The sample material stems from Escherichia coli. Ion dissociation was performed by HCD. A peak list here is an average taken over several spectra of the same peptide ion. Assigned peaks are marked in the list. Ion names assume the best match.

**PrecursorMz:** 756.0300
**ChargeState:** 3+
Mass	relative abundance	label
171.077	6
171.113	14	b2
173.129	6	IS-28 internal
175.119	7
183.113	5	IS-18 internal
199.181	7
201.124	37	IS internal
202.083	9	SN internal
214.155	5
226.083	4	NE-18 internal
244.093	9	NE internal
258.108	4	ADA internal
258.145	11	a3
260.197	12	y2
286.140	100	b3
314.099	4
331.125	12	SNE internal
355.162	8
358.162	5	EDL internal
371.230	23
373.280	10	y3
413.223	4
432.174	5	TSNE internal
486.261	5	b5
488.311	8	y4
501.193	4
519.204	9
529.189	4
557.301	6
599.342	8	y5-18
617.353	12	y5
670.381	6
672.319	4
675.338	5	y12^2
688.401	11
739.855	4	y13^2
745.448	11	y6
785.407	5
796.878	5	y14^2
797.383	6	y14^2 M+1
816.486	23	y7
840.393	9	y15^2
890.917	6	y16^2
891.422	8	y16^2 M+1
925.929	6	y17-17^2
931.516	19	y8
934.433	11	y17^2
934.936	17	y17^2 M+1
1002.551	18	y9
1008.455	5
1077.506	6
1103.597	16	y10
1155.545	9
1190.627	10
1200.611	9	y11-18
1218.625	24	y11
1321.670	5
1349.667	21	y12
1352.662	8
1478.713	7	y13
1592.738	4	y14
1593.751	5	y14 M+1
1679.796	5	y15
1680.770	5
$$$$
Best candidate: IGDISTSNEMS[Formyl]TADAKEDLIK
Estimated probability: 0.98
Modifications: formylation on S11
Chemical formula: C93H156N24O39S
Explained intensity: 76%
Order not shown by the fragments: I1-G2, I20-K21